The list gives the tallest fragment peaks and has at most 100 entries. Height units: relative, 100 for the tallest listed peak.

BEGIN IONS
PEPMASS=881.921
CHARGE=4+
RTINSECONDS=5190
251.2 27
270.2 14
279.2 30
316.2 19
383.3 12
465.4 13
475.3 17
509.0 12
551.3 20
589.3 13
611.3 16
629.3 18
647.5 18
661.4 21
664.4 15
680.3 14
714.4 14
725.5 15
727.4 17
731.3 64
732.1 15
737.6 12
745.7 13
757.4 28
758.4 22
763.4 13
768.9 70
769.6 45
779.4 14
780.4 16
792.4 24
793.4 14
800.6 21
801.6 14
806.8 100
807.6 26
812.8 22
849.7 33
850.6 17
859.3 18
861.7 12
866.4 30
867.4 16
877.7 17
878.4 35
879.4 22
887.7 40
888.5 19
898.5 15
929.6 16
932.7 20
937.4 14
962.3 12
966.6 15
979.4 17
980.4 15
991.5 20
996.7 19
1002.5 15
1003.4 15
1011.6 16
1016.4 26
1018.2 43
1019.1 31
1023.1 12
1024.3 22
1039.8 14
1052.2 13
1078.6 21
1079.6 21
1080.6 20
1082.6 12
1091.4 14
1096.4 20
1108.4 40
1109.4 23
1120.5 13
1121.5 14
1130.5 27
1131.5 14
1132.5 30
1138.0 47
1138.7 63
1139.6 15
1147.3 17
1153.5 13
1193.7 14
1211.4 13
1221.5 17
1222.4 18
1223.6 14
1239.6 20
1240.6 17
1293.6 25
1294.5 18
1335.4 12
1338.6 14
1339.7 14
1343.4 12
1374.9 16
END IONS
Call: MFLQHGC[Trioxidation]NEILRPDMLTALYNSHMWSQIK
Chance of being right: 85%
Bond coverage: 15 of 28 | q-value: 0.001 | Organism: Homo sapiens
What each peak is:
b2+	279.2
y7++	465.4
y4+	475.3
b10++	611.3
a5+	629.3
y10++	647.5
y5+	661.4
b6+	714.4
y18+++	731.3
y19+++	768.9
y6+	792.4
y6+ 13C	793.4
y20+++	806.8
y21+++	849.7
precursor-H2O++++	877.7
y22+++	887.7
y7+	929.6
b8+	979.4
y8+	1016.4
y17++	1018.2
b9-NH3+	1091.4
b9+	1108.4
b9+ 13C	1109.4
y9+	1130.5
y9+ 13C	1131.5
b10+	1221.5
y10+	1293.6
y10+ 13C	1294.5

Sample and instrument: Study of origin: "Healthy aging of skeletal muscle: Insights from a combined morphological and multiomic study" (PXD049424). Taxonomy: Homo sapiens. Conditions of this sample: material: skeletal muscle biopsy; clinical group: healthy (no neuromuscular disorder); extract: whole tissue protein lysate, tryptic digest. For digestion, trypsin was used. Run on Orbitrap Fusion Lumos, fragmented with HCD. Fragments were measured at unit resolution, so match them within 0.5 m/z.